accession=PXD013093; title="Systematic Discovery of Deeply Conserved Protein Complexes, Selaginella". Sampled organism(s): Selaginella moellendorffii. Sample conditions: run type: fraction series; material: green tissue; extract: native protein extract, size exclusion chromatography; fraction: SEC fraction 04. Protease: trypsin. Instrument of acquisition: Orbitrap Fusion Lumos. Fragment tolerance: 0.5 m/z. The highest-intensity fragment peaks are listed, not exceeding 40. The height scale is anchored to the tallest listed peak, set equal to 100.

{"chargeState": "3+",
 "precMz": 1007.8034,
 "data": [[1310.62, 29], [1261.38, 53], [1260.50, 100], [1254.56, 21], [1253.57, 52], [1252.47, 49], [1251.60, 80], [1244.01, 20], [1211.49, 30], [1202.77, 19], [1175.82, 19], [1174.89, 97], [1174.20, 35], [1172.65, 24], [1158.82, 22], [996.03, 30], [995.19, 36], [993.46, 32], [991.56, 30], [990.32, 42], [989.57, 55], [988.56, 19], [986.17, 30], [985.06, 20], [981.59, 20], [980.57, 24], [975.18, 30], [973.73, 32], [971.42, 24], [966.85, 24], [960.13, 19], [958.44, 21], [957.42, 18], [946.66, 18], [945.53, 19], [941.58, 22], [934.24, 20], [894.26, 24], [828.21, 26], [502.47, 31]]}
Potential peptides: {"ADSELGTPEVHVPSN(deam)EAENASGEVVPEEK": 0.55, "ADSELGTPEVHVPSNEAEN(deam)ASGEVVPEEK": 0.10}
Annotation (top candidate): 1260.50 b25++ | 1174.89 y22++ | 1251.60 b25-H2O++ | 989.57 b19++ | 1253.57 y24++ | 973.73 y9+ | 502.47 y4+ | 1211.49 b24++ | 1310.62 y25++ | 971.42 a10+ | 894.26 y17++ | 980.57 b19-H2O++